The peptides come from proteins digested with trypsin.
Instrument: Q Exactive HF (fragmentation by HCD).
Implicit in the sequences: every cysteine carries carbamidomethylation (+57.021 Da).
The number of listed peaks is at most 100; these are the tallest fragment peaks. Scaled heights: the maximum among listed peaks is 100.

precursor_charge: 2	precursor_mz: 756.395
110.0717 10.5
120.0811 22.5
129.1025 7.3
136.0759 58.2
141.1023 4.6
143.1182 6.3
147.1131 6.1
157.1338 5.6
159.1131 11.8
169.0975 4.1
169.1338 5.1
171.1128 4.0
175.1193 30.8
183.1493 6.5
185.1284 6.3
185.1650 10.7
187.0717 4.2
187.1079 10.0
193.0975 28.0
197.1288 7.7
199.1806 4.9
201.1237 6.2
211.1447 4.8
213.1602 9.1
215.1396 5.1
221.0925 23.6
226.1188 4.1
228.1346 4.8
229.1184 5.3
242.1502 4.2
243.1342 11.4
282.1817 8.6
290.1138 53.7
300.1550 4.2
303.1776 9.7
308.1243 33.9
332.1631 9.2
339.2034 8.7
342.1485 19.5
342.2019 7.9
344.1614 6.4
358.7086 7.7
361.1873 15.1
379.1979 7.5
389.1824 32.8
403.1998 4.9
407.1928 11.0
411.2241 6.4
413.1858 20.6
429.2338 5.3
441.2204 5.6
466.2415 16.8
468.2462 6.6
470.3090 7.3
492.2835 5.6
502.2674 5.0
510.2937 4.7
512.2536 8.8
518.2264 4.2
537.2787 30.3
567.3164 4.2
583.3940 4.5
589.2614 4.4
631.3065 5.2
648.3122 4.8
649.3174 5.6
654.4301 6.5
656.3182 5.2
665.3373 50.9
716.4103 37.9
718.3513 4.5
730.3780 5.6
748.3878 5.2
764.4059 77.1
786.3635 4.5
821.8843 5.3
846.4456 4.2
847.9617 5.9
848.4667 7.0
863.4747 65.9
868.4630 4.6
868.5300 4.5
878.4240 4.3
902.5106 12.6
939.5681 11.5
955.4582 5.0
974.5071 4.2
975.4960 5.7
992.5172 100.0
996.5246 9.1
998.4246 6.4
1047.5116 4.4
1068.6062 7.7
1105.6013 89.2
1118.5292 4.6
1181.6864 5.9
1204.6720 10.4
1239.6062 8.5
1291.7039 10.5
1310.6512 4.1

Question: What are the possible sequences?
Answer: GYSVLEVVQAYQR (0.99)

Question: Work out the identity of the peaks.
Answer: 136.0759 [immonium Y], 159.1131 [int. SV-CO], 169.0975 [int. SV-H2O], 175.1193 [y(1)], 185.1650 [int. VL-CO], 187.1079 [int. SV], 193.0975 [a(2)], 201.1237 [int. EV-CO], 213.1602 [int. VL], 215.1396 [int. LE-CO], 221.0925 [b(2)], 228.1346 [int. VQ], 229.1184 [int. EV], 243.1342 [int. LE], 290.1138 [b(3)-H2O], 303.1776 [y(2)], 308.1243 [b(3)], 342.2019 [int. VLE], 379.1979 [a(4)], 389.1824 [b(4)-H2O], 407.1928 [b(4)], 429.2338 [int. SVLE], 466.2415 [y(3)], 502.2674 [b(5)-H2O], 537.2787 [y(4)], 631.3065 [b(6)-H2O], 648.3122 [y(5)-NH3], 649.3174 [b(6)], 665.3373 [y(5)], 730.3780 [b(7)-H2O], 748.3878 [b(7)], 764.4059 [y(6)], 846.4456 [y(7)-NH3], 863.4747 [y(7)], 974.5071 [y(8)-H2O], 992.5172 [y(8)], 1105.6013 [y(9)], 1204.6720 [y(10)], 1291.7039 [y(11)]

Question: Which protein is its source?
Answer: UDP-glucose 4-epimerase (galE, Q0K4P7), residues 267 to 279.